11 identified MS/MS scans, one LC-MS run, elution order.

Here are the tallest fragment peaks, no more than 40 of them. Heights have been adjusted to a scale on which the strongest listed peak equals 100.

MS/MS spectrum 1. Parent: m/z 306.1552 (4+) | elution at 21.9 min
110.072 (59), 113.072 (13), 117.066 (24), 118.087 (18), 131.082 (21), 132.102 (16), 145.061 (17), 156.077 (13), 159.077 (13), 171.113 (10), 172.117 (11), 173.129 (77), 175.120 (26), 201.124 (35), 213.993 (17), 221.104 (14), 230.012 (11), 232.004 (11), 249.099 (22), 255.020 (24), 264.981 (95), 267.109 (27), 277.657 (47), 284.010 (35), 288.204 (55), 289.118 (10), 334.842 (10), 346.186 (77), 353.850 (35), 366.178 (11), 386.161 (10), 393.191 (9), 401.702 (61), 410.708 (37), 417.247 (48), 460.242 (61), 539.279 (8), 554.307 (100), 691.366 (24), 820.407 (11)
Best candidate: GSGTVEHHELR
Assignment confidence: 0.99
Elemental formula: C50H80N18O18; Monoisotopic mass: 1220.5898 Da
Annotated peaks: 110.072 = imm H, 117.066 = a2, 131.082 = internal GT-CO, 145.061 = b2, 159.077 = internal GT, 173.129 = internal TV-CO, 175.120 = y1, 201.124 = internal TV, 249.099 = internal EH-H2O, 267.109 = internal EH, 277.657 = y4++, 288.204 = y2, 346.186 = y5++, 366.178 = internal VEH, 401.702 = y6-H2O++, 410.708 = y6++, 417.247 = y3, 460.242 = y7++, 539.279 = y9++, 554.307 = y4, 691.366 = y5, 820.407 = y6

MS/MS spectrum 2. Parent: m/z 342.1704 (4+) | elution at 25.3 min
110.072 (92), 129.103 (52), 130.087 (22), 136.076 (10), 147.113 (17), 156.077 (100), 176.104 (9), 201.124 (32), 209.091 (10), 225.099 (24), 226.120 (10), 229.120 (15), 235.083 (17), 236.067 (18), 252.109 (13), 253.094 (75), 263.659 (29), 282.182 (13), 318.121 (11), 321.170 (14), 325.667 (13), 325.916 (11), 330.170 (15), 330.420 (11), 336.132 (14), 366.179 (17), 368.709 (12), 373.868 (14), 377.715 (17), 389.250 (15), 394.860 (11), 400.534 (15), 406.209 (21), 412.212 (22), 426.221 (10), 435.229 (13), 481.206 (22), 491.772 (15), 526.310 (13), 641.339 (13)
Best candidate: MDHLDIDHNKK
Assignment confidence: 0.99
Elemental formula: C57H92N18O19S; Monoisotopic mass: 1364.6507 Da
Annotated peaks: 110.072 = imm H, 129.103 = y1-H2O, 130.087 = y1-NH3, 147.113 = y1, 263.659 = y4++, 321.170 = y5++, 366.179 = internal DHL, 368.709 = y6-H2O++, 373.868 = y9+++, 377.715 = y6++, 389.250 = y3, 412.212 = y10+++, 426.221 = y7-H2O++, 435.229 = y7++, 481.206 = internal DHLD, 491.772 = y8++, 526.310 = y4, 641.339 = y5

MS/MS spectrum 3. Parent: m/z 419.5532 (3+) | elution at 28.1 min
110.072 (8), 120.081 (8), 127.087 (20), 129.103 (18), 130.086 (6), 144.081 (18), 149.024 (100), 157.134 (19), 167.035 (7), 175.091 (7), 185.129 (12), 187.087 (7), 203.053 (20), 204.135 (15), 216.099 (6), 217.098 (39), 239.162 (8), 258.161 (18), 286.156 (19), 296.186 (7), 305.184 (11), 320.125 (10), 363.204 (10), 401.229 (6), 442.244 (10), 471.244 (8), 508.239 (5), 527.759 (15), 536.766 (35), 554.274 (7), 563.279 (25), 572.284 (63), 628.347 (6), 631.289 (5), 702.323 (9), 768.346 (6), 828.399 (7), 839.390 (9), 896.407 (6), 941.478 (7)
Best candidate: IAMLDRDHTGK
Assignment confidence: 0.99
Elemental formula: C52H89N17O17S; Monoisotopic mass: 1255.6343 Da
Annotated peaks: 110.072 = imm H, 129.103 = y1-H2O, 130.086 = y1-NH3, 157.134 = a2, 185.129 = b2, 204.135 = y2, 305.184 = y3, 442.244 = y4, 471.244 = y8++, 527.759 = y9-H2O++, 536.766 = y9++, 563.279 = y10-H2O++, 572.284 = y10++, 828.399 = y7, 941.478 = y8

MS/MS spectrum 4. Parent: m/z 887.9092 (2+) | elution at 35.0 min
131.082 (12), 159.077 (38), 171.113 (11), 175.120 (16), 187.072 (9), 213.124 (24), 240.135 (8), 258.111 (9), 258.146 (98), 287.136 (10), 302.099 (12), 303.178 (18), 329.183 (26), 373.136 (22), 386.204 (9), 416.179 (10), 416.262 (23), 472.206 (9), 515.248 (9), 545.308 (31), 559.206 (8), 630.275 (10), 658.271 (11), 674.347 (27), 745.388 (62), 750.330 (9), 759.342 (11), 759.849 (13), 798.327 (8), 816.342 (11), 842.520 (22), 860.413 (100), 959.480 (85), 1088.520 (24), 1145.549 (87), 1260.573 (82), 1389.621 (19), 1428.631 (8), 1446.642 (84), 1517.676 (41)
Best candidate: SAVAGQ[+0.9840]DGEVDAEELQR
Assignment confidence: 0.99
Elemental formula: C71H115N21O32; Monoisotopic mass: 1773.8017 Da
Annotated peaks: 131.082 = a2, 159.077 = b2, 171.113 = internal AV, 175.120 = y1, 187.072 = internal GQ[+0.9840], 240.135 = b3-H2O, 258.111 = internal AGQ[+0.9840], 258.146 = b3, 302.099 = internal GQ[+0.9840]D, 303.178 = y2, 329.183 = b4, 373.136 = internal AGQ[+0.9840]D, 386.204 = b5, 416.262 = y3, 515.248 = b6, 545.308 = y4, 630.275 = b7, 674.347 = y5, 745.388 = y6, 750.330 = y14-H2O++, 759.342 = y14++, 759.849 = y14++ M+1, 798.327 = b9-H2O, 816.342 = b9, 860.413 = y7, 959.480 = y8, 1088.520 = y9, 1145.549 = y10, 1260.573 = y11, 1389.621 = y12, 1428.631 = y13-H2O, 1446.642 = y13, 1517.676 = y14

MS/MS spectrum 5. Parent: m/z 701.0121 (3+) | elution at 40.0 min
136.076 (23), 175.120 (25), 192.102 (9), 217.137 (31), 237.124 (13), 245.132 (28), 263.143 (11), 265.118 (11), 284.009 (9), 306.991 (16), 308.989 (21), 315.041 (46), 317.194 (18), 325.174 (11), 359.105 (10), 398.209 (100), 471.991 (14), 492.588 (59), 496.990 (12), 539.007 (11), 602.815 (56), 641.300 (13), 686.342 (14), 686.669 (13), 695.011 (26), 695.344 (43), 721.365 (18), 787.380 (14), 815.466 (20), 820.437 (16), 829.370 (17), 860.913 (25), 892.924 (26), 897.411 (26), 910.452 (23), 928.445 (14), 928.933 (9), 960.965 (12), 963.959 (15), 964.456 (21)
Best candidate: YTVFDRDNNRVGFAEAAR
Assignment confidence: 0.90
Elemental formula: C91H137N29O29; Monoisotopic mass: 2100.0137 Da
Annotated peaks: 136.076 = imm Y, 175.120 = y1, 237.124 = a2, 265.118 = b2, 317.194 = y3, 602.815 = y11++, 641.300 = b10++, 695.011 = p-H2O+++, 695.344 = p-NH3+++, 721.365 = y7, 787.380 = y14-NH3++, 820.437 = y8, 860.913 = y15-NH3++, 892.924 = b15++, 897.411 = b7, 910.452 = y16-NH3++, 928.445 = b16++, 960.965 = y17-NH3++, 963.959 = b17++, 964.456 = b17++ M+1

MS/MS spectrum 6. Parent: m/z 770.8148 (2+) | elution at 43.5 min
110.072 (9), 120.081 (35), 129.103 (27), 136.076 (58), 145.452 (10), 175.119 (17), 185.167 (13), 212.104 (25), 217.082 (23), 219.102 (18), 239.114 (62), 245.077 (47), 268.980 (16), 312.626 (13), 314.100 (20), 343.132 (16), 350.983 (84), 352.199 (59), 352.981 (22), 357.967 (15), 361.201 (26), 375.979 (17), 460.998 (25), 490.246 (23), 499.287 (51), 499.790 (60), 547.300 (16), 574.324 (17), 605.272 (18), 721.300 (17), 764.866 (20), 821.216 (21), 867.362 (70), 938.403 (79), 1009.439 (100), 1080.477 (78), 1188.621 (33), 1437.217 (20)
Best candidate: DESEAAAFDDEWR
Assignment confidence: 0.99
Elemental formula: C65H89N17O27; Monoisotopic mass: 1539.6114 Da
Annotated peaks: 120.081 = imm F, 175.119 = y1, 217.082 = a2, 245.077 = b2, 314.100 = b3-H2O, 361.201 = y2, 490.246 = y3, 605.272 = y4, 867.362 = y6, 938.403 = y7, 1009.439 = y8, 1080.477 = y9

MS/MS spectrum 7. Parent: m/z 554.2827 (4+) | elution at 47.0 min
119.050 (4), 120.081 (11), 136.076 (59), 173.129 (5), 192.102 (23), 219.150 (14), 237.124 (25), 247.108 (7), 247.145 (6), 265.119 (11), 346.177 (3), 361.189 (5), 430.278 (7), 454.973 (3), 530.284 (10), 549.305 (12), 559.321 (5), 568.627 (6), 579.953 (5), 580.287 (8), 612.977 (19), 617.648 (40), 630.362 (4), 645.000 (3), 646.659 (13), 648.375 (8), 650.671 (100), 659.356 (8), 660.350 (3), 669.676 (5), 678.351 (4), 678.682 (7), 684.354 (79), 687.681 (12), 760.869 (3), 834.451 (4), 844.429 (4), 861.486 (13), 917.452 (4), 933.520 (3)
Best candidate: YTVFDRDNNRVGFAEAARL
Assignment confidence: 0.99
Elemental formula: C97H148N30O30; Monoisotopic mass: 2213.0978 Da
Annotated peaks: 120.081 = imm F, 136.076 = imm Y, 219.150 = internal VF-CO, 237.124 = a2, 247.108 = b2-H2O, 247.145 = internal VF, 265.119 = b2, 346.177 = b3-H2O, 430.278 = y4, 530.284 = y14+++, 559.321 = y5, 568.627 = y15+++, 617.648 = y16+++, 630.362 = y6, 650.671 = y17+++, 659.356 = y12++, 684.354 = y18+++, 834.451 = y8, 917.452 = y16-NH3++, 933.520 = y9

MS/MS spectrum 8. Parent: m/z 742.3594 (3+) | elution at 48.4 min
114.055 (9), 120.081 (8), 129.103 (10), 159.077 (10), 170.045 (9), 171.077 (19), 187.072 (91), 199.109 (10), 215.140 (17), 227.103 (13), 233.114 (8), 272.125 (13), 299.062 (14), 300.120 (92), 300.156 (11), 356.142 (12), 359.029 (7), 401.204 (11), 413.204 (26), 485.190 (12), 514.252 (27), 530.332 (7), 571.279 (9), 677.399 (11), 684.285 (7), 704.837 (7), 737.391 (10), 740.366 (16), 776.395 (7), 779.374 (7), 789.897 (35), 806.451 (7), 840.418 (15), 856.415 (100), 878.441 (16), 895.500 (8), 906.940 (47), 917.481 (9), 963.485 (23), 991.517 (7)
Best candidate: [+42.0106]-AGELTPEEEAQYKKAFSAVD
Assignment confidence: 0.90
Elemental formula: C98H149N23O36; Monoisotopic mass: 2224.0536 Da
Annotated peaks: 114.055 = b1, 120.081 = imm F, 159.077 = internal SA, 171.077 = b2, 187.072 = internal GE, 199.109 = internal TP, 215.140 = internal LT, 227.103 = internal PE, 233.114 = y2, 272.125 = a3, 300.120 = b3, 300.156 = internal GEL, 401.204 = internal GELT, 413.204 = b4, 485.190 = internal PEEE, 514.252 = b5, 684.285 = internal PEEEAQ, 737.391 = y7, 856.415 = y15++, 906.940 = y16++, 963.485 = y17++

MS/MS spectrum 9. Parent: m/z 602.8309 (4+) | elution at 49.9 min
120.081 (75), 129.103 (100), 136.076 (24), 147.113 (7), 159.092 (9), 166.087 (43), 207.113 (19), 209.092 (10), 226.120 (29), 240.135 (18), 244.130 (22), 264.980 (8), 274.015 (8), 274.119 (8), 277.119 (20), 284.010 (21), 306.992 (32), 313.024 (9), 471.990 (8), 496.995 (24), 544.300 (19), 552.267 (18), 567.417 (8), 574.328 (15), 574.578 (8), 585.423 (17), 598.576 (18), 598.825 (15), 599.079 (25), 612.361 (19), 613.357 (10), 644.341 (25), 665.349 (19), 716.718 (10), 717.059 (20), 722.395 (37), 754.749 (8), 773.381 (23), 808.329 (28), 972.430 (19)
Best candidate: DKNTDTLSKKELKELLEKEF
Assignment confidence: 0.90
Elemental formula: C106H178N26O37; Monoisotopic mass: 2407.2846 Da
Annotated peaks: 120.081 = imm F, 166.087 = y1, 226.120 = b2-H2O, 244.130 = b2, 277.119 = y2-H2O, 544.300 = b14+++, 552.267 = y4, 598.576 = p-NH3++++, 598.825 = p-NH3++++ M+1, 599.079 = p-NH3++++ M+2, 612.361 = y15+++, 665.349 = y5, 722.395 = y18+++

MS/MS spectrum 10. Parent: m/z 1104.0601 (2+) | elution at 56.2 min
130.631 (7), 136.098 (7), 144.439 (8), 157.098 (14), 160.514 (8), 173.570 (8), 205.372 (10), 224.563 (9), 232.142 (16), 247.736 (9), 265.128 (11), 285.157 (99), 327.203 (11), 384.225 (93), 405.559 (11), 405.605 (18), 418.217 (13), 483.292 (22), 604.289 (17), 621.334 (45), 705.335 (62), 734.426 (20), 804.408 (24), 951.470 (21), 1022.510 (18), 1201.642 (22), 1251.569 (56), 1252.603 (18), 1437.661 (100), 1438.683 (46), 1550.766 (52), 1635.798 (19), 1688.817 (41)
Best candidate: VQVVAC[+57.0215]LSVNDAFVTGEWGR
Assignment confidence: 0.90
Elemental formula: C97H151N27O30S; Monoisotopic mass: 2206.0841 Da
Annotated peaks: 232.142 = y2, 327.203 = b3, 418.217 = y3, 604.289 = y5, 705.335 = y6, 804.408 = y7, 951.470 = y8, 1022.510 = y9, 1251.569 = y11, 1437.661 = y13, 1550.766 = y14

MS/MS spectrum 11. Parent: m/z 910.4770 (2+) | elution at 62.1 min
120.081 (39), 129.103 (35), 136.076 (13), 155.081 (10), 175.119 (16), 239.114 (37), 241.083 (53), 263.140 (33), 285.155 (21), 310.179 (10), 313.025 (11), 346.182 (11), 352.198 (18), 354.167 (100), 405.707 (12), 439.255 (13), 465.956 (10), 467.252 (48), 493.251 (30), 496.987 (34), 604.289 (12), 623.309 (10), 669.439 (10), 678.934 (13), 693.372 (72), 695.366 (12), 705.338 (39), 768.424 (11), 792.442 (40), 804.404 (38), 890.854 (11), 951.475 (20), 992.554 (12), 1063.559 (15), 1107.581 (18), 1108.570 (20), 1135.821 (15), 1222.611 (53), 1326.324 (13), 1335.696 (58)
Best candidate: [+42.0106]-TDLLLDDSLVSIFGNR
Assignment confidence: 0.99
Elemental formula: C80H130N20O28; Monoisotopic mass: 1818.9363 Da
Annotated peaks: 120.081 = imm F, 175.119 = y1, 241.083 = b2-H2O, 346.182 = y3, 354.167 = b3-H2O, 467.252 = b4-H2O, 493.251 = y4, 693.372 = y6, 695.366 = b6-H2O, 792.442 = y7, 992.554 = y9, 1107.581 = y10, 1222.611 = y11, 1335.696 = y12

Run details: The biological material was derived from Homo sapiens. Fragmentation used: HCD.